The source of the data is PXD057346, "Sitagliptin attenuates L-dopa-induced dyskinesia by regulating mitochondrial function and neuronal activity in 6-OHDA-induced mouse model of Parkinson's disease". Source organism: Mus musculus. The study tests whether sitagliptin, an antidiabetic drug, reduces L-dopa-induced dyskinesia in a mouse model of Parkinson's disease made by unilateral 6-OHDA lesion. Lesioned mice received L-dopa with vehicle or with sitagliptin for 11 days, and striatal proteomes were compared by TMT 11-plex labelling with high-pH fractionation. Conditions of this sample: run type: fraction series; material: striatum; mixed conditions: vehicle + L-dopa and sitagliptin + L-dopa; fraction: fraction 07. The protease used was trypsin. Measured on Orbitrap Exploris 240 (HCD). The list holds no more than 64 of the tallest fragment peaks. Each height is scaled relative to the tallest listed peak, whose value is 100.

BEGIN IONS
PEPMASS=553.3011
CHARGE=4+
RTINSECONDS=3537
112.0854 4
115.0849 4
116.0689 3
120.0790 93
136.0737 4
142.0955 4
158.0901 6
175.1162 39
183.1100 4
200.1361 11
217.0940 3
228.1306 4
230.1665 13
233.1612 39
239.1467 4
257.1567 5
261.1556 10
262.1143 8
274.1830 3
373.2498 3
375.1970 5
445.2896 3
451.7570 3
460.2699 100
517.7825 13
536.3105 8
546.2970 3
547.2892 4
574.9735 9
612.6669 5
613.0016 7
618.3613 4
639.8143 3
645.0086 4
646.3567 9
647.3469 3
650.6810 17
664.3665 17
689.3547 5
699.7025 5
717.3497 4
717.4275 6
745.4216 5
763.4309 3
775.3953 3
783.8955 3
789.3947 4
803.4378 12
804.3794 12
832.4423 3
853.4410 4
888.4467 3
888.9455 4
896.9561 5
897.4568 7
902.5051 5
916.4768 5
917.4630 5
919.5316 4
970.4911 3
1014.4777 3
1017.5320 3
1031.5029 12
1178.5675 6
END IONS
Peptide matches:
1) LFNLSK(tmt)EDDVRQYVVR: 99%
Elemental formula: C96[13C]4H161N26[15N]O29; Bonds covered: 12 of 15; From protein: Small ribosomal subunit protein eS6 (Rps6, P62754); Protein's organism: Mus musculus; Order taken from the database: S5-K6, E7-D8, V10-R11
Annotation:
m/z 112.0854: imm(R-NH3)
m/z 120.0790: imm(F)
m/z 136.0737: imm(Y)
m/z 158.0901: y1-NH3
m/z 175.1162: y1
m/z 200.1361: internal NL-CO
m/z 228.1306: internal NL
m/z 230.1665: cleaved tag
m/z 233.1612: a2
m/z 257.1567: y2-NH3
m/z 261.1556: b2
m/z 262.1143: internal FN
m/z 274.1830: y2
m/z 373.2498: y3
m/z 375.1970: b3
m/z 445.2896: internal SK(tmt)
m/z 451.7570: y7-NH3²⁺
m/z 460.2699: y7²⁺
m/z 517.7825: y8²⁺
m/z 536.3105: y4
m/z 547.2892: internal VRQY
m/z 574.9735: y12³⁺
m/z 612.6669: y13³⁺
m/z 613.0016: y13³⁺ isotope
m/z 639.8143: y10²⁺
m/z 647.3469: y5-NH3
m/z 650.6810: y14³⁺
m/z 664.3665: y5
m/z 689.3547: internal SK(tmt)ED
m/z 699.7025: y15³⁺
m/z 717.3497: internal K(tmt)EDD
m/z 803.4378: y6-NH3
m/z 853.4410: y12-NH3²⁺
m/z 902.5051: y7-NH3
m/z 919.5316: y7
m/z 1017.5320: y8-NH3